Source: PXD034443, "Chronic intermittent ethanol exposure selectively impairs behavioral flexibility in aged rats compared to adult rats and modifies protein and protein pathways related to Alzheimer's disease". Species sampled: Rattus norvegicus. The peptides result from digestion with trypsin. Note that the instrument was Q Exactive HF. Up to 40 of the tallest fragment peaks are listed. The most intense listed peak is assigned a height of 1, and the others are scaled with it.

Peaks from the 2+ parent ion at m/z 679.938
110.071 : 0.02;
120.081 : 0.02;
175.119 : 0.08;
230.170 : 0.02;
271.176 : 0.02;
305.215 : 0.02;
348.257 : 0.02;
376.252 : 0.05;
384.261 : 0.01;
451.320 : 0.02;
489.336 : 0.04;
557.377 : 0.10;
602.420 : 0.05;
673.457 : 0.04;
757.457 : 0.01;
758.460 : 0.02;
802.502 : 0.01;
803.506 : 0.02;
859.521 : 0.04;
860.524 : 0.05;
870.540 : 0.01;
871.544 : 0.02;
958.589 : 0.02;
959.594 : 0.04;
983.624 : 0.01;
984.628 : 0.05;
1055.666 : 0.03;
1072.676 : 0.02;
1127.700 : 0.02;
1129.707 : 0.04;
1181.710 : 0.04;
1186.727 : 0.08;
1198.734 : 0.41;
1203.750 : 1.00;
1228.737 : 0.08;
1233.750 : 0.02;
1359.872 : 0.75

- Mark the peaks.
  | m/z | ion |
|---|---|
| 175.119 | y1 |
| 271.176 | y2-NH3 |
| 305.215 | tag ion |
| 348.257 | a1 |
| 376.252 | b1 |
| 384.261 | y3-NH3 |
| 489.336 | b2 |
| 557.377 | y5 |
| 602.420 | b3 |
| 673.457 | b4 |
| 757.457 | y7 |
| 802.502 | b5 |
| 859.521 | b6 |
| 870.540 | y8 |
| 958.589 | b7 |
| 983.624 | y9 |

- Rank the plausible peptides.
  (+304.21)-ALLAEGVILR 0.99

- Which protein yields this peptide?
  Small ribosomal subunit protein mS23 (Mrps23, D3ZIN7), residues 124 to 133.

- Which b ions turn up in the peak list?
  b1, b2, b3, b4, b5, b6 and b7.

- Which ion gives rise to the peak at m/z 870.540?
  The identity of the m/z 870.540 peak is y8: the last 8 residues (LAEGVILR), charge 1+.